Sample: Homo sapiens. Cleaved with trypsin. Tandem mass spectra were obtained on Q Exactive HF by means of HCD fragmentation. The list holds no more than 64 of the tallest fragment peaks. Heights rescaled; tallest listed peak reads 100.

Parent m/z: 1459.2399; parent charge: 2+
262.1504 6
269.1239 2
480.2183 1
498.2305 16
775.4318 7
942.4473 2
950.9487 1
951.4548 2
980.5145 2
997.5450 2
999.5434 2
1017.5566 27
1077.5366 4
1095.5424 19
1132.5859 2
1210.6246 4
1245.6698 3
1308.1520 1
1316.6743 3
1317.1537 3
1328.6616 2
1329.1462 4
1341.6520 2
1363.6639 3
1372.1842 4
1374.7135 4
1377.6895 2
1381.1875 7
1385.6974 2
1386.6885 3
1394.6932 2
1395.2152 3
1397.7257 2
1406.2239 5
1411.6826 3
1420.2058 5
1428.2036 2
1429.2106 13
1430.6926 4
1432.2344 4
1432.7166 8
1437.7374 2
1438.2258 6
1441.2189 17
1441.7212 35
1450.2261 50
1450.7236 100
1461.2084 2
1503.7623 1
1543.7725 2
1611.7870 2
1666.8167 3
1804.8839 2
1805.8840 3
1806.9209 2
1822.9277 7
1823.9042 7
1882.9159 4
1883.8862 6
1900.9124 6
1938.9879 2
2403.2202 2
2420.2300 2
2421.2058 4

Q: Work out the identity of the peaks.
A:
| m/z | ion |
|---|---|
| 262.1504 | y2 |
| 775.4318 | y7 |
| 1017.5566 | y9 |
| 1132.5859 | y10 |
| 1245.6698 | y11 |
| 1374.7135 | y12 |
| 1503.7623 | y13 |
| 1666.8167 | y14 |
| 1822.9277 | y15 |
| 2420.2300 | y20 |
| 1210.6246 | y20++ |
| 1316.6743 | y22++ |
| 1394.6932 | y23++ |
| 498.2305 | b4 |
| 980.5145 | b8 |
| 1095.5424 | b9 |
| 1543.7725 | b12 |
| 1900.9124 | b15 |
| 950.9487 | b15++ |
| 1328.6616 | b22++ |
| 1372.1842 | b23++ |
| 999.5434 | y9-H2O |
| 1804.8839 | y15-H2O |
| 1805.8840 | y15-NH3 |
| 2403.2202 | y20-NH3 |
| 1308.1520 | y22-NH3++ |
| 1385.6974 | y23-H2O++ |
| 269.1239 | b2-NH3 |
| 480.2183 | b4-H2O |
| 1077.5366 | b9-H2O |
| 1882.9159 | b15-H2O |
| 1883.8862 | b15-NH3 |
| 942.4473 | b15-NH3++ |
| 1363.6639 | b23-NH3++ |
| 1450.2261 | prec-H2O++ |
| 1450.7236 | prec-NH3++ |
| 951.4548 | b15++ isotope |

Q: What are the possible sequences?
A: ERPDLQLQDRYEEIDLETGILESR
Certainty: 99%
Alternatives: none found

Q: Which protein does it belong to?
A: General transcription factor 3C polypeptide 1 (GTF3C1, Q12789), residues 65 to 88.

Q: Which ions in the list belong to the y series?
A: y2, y7, y9, y10, y11, y12, y13, y14, y15, y20, y22 and y23.